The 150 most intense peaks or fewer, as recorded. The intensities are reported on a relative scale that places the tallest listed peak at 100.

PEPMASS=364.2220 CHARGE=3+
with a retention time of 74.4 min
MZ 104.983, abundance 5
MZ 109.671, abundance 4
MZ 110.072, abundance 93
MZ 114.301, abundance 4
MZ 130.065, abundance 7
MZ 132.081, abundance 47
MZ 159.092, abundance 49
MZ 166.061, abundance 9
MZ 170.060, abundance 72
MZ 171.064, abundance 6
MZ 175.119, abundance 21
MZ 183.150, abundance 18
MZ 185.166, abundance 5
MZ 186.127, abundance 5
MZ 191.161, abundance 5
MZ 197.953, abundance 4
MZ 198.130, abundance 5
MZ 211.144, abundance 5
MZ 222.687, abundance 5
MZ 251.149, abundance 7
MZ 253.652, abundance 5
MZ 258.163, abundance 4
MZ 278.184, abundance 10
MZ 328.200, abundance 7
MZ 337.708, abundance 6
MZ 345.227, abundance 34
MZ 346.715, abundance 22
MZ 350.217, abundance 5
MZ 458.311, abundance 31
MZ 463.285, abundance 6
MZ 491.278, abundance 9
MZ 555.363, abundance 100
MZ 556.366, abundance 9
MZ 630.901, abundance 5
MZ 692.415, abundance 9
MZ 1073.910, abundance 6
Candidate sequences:
1) WVIHPLGLR, probability 99%
Mods: none
Molecular formula: C53H83N15O10
Theoretical neutral mass: 1089.6447 Da
Explained intensity: 65%
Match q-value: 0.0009
Measured neutral mass: 1089.644 Da
Fragment ions:
- 110.072: Imm-H
- 159.092: Imm-W
- 175.119: y1
- 183.150: internal PL-CO
- 211.144: internal PL
- 251.149: internal IH
- 258.163: a2
- 278.184: y5^2+
- 328.200: y3-NH3
- 345.227: y3
- 346.715: y6^2+
- 458.311: y4
- 555.363: y5
- 556.366: y5 M+1
- 692.415: y6

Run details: Organism: Homo sapiens. Conditions of this sample: material: brain tumor tissue; clinical group: meningioma. The peptides result from digestion with trypsin. Instrument: Q Exactive (fragmentation by HCD).